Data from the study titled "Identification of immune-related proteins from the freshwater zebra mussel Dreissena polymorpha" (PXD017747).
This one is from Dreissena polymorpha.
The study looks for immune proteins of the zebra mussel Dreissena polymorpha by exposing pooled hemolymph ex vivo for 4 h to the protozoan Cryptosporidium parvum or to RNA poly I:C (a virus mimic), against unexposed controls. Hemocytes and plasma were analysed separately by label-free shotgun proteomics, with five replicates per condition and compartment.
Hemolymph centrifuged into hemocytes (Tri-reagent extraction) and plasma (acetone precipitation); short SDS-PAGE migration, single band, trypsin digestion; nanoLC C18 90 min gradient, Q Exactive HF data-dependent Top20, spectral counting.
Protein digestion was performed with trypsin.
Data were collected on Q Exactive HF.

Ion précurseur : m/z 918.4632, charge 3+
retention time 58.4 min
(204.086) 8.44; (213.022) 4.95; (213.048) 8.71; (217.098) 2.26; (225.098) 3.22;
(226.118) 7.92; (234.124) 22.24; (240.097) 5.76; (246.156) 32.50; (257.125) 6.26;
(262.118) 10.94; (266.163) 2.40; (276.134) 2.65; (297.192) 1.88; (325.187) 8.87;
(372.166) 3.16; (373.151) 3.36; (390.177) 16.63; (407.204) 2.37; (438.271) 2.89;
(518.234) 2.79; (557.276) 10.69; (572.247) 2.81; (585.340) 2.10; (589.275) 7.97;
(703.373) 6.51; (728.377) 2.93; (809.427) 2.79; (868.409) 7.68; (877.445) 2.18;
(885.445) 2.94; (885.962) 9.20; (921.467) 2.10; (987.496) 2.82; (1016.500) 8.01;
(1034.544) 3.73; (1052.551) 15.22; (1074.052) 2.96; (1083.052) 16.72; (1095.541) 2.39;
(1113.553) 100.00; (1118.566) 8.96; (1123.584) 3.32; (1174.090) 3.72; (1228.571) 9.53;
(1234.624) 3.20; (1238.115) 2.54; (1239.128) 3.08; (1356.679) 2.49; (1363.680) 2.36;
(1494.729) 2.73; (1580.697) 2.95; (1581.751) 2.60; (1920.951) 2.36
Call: NFQQAPQVLFSHKDPPSELAGTDAR (90%)
Modifications: none | Matched intensity: 74% | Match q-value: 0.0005 | Protein match: Arp2/3 complex 34 kDa subunit (DPMN_062582, A0A9D4C9Z3) | Order not fixed by the main ion series: N1-F2, P6-H12, P16-E18, L19-D23, A24-R25
Peaks accounted for:
246.156 → y2+
703.373 → y7+
1016.500 → y10+
1113.553 → y11+
557.276 → y11++
1228.571 → y12+
1356.679 → y13+
1083.052 → y20++
1118.566 → y21++
262.118 → b2+
390.177 → b3+
518.234 → b4+
589.275 → b5+
1095.541 → y11-H2O+
1174.090 → y22-NH3++
1238.115 → y23-NH3++
372.166 → b3-H2O+
373.151 → b3-NH3+
572.247 → b5-NH3+
234.124 → a2+
225.098 → SH internal
226.118 → PQ internal
257.125 → QQ internal
266.163 → HK internal
276.134 → FQ internal
325.187 → PQV internal
438.271 → PQVL internal
585.340 → PQVLF internal